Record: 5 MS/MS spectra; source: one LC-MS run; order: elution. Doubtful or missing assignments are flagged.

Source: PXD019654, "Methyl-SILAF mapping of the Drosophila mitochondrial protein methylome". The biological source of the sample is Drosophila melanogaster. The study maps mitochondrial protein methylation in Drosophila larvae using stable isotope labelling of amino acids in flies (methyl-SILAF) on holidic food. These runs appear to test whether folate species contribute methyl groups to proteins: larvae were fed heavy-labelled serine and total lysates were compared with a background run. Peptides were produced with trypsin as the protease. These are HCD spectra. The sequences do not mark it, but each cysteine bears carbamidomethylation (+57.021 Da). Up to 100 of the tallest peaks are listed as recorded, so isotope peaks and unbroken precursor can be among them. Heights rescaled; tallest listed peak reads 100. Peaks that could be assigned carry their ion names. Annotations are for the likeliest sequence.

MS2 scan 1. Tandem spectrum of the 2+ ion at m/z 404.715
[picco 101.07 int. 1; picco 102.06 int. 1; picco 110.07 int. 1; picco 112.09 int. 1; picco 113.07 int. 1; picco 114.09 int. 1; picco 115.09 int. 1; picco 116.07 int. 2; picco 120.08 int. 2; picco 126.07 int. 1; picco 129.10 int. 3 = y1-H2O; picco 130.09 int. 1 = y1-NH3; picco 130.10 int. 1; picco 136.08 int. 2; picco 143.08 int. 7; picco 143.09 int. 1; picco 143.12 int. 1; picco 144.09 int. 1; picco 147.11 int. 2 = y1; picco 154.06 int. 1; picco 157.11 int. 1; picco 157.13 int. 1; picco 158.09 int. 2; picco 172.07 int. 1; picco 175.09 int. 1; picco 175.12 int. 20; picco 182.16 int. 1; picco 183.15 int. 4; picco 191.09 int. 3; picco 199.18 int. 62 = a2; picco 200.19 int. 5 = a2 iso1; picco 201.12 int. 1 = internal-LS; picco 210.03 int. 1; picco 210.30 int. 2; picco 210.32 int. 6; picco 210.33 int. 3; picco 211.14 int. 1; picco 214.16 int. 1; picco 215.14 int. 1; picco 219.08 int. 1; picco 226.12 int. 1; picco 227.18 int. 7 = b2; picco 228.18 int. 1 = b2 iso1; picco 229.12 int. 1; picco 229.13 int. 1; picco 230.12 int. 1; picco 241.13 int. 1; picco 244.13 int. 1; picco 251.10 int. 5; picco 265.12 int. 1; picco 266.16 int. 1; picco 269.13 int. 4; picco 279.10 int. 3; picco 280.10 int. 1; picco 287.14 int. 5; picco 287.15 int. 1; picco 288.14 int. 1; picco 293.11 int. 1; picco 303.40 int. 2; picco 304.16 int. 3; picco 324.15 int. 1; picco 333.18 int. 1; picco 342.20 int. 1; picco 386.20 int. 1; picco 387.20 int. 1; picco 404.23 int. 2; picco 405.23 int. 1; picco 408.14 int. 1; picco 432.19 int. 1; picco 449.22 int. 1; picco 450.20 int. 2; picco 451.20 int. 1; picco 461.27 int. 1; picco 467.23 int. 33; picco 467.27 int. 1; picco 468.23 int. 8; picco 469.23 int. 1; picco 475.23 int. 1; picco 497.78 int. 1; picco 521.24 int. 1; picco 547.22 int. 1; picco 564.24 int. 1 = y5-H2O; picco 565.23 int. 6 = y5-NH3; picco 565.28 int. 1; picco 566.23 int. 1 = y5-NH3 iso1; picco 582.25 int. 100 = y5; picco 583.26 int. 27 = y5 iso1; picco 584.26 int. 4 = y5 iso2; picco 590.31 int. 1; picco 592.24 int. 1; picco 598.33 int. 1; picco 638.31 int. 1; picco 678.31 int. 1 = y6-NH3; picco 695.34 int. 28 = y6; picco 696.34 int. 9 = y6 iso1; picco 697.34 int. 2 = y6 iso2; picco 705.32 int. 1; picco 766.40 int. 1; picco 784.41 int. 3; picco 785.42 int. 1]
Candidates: {"LLSSCTK": "45%"}
Precursor neutral mass: 807.415 Da
Probably co-isolated: SMPLWHKGEK (3+, m/z 404.88): b2 219.08, y3 333.18, y4 461.27, y5 598.33, y6 784.41

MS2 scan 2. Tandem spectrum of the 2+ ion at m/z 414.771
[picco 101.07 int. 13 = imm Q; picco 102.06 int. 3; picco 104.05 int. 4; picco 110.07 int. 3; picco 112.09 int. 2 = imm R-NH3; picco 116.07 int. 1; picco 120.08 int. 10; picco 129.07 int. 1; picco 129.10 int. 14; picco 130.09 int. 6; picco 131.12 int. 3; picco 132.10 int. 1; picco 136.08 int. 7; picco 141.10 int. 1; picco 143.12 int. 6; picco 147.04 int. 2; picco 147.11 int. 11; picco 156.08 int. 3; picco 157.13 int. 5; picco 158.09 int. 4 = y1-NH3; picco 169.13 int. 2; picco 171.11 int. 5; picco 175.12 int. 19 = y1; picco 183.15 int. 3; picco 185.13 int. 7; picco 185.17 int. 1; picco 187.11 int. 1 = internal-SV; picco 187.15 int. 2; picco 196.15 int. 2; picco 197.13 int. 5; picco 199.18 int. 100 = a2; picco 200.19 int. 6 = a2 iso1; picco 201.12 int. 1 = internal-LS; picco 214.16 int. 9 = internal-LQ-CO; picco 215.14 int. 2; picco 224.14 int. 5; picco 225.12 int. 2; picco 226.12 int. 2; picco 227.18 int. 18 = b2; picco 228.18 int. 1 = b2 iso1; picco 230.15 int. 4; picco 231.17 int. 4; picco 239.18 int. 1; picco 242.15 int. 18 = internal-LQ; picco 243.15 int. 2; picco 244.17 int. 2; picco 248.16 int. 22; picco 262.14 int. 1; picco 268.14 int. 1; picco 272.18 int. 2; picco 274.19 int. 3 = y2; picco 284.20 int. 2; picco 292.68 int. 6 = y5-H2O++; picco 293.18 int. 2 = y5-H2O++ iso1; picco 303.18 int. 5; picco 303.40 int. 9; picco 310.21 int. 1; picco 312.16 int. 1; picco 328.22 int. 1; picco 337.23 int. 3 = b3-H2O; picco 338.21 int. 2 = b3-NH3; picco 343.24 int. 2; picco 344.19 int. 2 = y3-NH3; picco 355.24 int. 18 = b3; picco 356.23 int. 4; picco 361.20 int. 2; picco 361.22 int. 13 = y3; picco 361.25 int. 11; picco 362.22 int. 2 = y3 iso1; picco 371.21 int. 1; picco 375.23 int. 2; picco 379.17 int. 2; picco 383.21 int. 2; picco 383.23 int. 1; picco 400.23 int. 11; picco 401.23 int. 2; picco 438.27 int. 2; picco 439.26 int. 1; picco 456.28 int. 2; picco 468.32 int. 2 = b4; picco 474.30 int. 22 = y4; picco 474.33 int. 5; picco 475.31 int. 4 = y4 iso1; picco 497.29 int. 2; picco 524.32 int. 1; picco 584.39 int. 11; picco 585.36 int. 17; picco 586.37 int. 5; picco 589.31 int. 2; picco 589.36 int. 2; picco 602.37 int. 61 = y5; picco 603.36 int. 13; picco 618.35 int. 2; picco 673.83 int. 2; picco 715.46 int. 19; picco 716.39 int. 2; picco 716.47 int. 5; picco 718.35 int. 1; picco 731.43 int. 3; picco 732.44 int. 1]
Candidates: {"LLQLSVR": "95%"}
Modifications: none; Share of listed intensity explained: 51%; Bond coverage: 5 of 6; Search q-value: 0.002; Precursor neutral mass: 827.527 Da

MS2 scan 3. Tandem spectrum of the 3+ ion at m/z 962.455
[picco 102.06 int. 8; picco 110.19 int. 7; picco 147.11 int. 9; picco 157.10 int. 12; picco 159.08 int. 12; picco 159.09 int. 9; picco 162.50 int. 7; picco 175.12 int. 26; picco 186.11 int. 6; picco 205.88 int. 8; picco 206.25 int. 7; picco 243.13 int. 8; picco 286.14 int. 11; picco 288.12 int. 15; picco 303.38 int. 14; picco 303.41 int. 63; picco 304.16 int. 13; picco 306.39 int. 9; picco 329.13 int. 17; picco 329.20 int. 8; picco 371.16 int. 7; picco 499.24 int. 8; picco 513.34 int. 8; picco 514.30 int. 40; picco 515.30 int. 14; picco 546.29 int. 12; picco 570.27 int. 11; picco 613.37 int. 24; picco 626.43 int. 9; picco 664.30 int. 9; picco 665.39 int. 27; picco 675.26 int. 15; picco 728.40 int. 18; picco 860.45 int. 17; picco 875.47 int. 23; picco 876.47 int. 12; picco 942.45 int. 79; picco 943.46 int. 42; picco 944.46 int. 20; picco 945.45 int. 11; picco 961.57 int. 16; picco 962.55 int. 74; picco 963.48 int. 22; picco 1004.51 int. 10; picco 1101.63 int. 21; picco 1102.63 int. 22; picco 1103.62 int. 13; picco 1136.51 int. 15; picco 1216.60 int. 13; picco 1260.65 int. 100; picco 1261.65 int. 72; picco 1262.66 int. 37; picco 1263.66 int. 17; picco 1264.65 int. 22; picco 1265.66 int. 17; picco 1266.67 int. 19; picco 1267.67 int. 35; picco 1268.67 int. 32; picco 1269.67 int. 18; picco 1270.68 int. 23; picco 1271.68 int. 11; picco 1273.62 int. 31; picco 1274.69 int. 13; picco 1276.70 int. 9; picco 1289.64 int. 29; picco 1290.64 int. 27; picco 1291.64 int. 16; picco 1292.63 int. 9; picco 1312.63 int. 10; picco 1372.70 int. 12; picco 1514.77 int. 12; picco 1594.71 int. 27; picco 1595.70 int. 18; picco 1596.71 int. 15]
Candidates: unassigned
Precursor neutral mass: 2884.343 Da

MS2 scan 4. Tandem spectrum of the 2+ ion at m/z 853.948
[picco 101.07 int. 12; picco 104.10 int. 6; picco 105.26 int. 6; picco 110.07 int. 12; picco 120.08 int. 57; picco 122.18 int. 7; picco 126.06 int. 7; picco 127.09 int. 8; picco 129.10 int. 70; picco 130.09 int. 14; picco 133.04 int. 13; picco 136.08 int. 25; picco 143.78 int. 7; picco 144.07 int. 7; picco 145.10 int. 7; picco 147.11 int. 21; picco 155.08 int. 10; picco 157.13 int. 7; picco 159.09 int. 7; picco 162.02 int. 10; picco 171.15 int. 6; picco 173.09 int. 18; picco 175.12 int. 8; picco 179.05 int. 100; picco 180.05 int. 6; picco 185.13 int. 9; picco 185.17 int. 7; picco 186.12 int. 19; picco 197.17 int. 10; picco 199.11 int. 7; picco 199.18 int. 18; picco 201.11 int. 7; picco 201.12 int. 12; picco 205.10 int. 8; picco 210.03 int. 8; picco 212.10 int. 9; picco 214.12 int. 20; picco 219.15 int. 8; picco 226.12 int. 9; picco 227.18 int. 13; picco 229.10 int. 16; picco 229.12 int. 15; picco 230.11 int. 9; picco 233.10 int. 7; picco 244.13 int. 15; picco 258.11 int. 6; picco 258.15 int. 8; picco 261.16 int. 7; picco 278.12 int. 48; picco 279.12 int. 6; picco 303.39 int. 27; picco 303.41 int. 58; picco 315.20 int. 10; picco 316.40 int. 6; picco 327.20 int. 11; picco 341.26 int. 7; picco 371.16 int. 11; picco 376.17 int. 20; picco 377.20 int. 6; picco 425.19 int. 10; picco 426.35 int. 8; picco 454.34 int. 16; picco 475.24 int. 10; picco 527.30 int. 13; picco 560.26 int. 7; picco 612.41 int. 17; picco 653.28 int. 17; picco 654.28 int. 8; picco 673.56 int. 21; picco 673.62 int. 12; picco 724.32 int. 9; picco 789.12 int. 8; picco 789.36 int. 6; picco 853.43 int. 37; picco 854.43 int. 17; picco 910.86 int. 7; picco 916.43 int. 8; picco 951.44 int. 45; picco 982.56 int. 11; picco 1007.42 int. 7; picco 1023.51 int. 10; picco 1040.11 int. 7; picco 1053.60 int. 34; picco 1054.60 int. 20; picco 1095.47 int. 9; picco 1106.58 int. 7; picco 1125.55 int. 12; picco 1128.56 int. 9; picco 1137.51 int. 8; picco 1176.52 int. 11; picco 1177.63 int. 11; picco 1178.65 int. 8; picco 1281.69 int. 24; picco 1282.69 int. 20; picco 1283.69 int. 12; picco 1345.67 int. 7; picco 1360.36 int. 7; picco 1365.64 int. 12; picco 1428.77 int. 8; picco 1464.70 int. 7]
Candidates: none found
Precursor neutral mass: 1705.881 Da

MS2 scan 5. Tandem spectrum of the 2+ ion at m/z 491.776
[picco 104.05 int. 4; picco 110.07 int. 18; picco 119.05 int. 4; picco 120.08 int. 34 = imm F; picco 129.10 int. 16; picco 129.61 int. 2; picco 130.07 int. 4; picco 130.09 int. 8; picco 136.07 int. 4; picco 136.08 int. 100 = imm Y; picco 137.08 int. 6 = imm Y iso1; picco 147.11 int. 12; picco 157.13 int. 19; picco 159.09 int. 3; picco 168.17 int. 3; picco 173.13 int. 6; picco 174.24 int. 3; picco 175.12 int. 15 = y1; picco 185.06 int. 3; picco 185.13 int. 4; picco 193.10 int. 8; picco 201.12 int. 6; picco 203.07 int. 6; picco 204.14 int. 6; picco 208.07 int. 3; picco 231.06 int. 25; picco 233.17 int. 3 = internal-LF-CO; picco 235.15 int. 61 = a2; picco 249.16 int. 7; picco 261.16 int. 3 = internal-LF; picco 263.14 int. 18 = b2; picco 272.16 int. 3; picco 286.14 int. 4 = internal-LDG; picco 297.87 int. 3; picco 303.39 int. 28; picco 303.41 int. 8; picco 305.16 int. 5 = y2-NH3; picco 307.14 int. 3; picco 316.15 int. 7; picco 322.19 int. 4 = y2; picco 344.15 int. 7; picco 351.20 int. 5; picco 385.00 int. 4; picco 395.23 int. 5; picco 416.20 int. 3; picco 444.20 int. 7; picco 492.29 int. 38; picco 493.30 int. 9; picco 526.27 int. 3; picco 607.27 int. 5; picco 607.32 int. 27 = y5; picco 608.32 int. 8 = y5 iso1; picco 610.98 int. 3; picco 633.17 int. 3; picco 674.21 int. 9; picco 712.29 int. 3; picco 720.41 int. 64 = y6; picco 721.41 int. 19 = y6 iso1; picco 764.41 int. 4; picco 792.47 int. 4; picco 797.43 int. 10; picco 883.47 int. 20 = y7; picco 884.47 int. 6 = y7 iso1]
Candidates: {"VYLDGLFR": "75%"}
Precursor neutral mass: 981.537 Da